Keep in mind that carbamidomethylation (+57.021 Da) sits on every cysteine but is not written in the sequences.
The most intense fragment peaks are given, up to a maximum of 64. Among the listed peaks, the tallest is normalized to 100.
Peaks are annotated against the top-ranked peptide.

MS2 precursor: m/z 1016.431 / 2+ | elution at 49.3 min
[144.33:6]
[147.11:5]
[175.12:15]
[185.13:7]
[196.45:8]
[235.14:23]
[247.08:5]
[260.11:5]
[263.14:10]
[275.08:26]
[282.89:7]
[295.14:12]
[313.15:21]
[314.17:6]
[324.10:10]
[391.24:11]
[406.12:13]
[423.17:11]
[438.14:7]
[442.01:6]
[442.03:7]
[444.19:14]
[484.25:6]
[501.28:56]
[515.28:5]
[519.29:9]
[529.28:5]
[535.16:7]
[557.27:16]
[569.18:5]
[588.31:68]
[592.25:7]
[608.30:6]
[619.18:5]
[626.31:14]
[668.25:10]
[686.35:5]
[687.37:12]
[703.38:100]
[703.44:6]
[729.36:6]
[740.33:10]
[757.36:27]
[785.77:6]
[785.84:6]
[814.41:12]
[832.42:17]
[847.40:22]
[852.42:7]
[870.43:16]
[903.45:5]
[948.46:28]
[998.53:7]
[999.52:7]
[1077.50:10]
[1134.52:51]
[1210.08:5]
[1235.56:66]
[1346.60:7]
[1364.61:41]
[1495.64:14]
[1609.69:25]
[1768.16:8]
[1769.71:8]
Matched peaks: 175.12: y1 +R, 501.28: y4 +PTQ, 588.31: y5 +S, 687.37: y6 +V, 847.40: y7 +C, 948.46: y8 +T, 1077.50: y9 +E, 1134.52: y10 +G, 1235.56: y11 +T, 1364.61: y12 +E, 1495.64: y13 +M, 1609.69: y14 +N, 1769.71: y15 +C, 263.14: b2 +VY, 423.17: b3 +C, 668.25: b5 +NM, 484.25: y4-NH3, 1346.60: y12-H2O, 235.14: a2, 247.08: CN-CO internal, 260.11: CV internal, 275.08: CN internal, 324.10: YC internal, 406.12: CNM internal, 438.14: YCN internal, 444.19: CVSP internal, 535.16: CNME internal, 569.18: YCNM internal
Top hit: VYCNMETGETCVSPTQR (99%)
Modifications: only the fixed ones | Calculated monoisotopic mass: 2030.8496 Da | Protein: Collagen, type I, alpha 1a (col1a1a, A0A671YMN4) | Protein positions: 1270-1286 | Organism: Sparus aurata | Measured neutral mass: 2030.847 Da | Residues the ladder does not order: V1-Y2, P14-Q16

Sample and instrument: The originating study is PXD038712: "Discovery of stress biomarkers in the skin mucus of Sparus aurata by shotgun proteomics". The sample material stems from Sparus aurata. The enzyme used for digestion was trypsin. The data come from Q Exactive.